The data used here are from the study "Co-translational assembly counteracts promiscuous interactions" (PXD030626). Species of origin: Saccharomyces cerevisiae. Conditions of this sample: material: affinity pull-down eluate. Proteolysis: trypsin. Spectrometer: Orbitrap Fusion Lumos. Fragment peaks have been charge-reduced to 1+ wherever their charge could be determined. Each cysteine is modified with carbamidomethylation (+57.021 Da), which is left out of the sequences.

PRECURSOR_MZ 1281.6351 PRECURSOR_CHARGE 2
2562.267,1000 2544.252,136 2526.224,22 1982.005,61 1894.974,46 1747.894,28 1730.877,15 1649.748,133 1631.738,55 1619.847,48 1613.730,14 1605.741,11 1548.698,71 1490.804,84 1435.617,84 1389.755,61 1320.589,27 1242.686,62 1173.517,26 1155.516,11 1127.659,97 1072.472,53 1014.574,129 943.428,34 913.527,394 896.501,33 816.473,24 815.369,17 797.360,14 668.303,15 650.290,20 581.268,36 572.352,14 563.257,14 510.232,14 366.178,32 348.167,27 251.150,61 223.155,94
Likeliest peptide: HIDGSASFQETFDITPPFGQIVR
P(correct): 0.99
Next best: n/a
PTMs: none
Calculated mass: 2561.2551 Da
Precursor error: +0.2 ppm
Intensity explained: 94%
Bond coverage: 15 of 22
Organism: Saccharomyces cerevisiae
Fragment assignments: 2562.27 (prec+); 913.53 (y8+); 1649.75 (b15+); 1014.57 (y9+); 1127.66 (y10+); 223.16 (a2+); 1435.62 (b13+); 1490.80 (y13+); 1548.70 (b14+); 1242.69 (y11+); 251.15 (b2+); 1982.01 (y17+); 1389.76 (y12+); 1631.74 (b15-H2O+); 1072.47 (b10+); 1619.85 (y14+); 1894.97 (y16+); 581.27 (b6+); 943.43 (b9+); 896.50 (y8-NH3+); 366.18 (b3+); 1747.89 (y15+); 1320.59 (b12+); 348.17 (b3-H2O+); 1173.52 (b11+); 816.47 (y7+); 650.29 (b7-H2O+); 815.37 (b8+); 668.30 (b7+); 1730.88 (y15-NH3+); 563.26 (b6-H2O+); 510.23 (b5+); 797.36 (b8-H2O+); 572.35 (y5+); 1155.52 (b11-H2O+)